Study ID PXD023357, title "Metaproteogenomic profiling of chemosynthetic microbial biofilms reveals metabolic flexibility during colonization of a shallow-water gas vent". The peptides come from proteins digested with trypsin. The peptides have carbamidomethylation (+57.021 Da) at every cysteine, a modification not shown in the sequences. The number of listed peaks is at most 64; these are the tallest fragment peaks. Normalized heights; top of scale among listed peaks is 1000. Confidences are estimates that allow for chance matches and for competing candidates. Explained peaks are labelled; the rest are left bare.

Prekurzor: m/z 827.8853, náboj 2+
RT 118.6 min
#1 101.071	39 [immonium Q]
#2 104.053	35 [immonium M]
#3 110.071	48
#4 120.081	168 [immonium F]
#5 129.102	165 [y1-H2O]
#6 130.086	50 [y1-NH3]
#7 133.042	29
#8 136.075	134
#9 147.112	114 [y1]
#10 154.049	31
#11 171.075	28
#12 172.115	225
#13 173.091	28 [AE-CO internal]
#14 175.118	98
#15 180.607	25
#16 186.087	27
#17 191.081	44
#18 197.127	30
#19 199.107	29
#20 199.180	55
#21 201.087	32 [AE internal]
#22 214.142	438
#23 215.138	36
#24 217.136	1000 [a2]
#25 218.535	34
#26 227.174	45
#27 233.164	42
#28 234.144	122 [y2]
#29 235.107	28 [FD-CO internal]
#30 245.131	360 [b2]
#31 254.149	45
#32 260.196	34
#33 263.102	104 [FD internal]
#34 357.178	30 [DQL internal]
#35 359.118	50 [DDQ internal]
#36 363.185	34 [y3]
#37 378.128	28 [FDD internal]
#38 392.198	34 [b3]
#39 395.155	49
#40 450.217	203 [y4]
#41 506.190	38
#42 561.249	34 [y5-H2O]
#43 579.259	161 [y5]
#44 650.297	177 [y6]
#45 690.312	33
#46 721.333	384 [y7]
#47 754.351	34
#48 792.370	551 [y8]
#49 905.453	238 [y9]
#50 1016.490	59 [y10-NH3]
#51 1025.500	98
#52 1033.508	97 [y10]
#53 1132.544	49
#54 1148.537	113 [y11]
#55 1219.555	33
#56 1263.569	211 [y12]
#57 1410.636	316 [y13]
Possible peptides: {"MIFDDQLAAAESESK": 0.99}
PTMs: none
Calculated mass: 1653.7556 Da
Matched intensity: 73%
Bonds covered: 13 of 14
Order taken from the database: M1-I2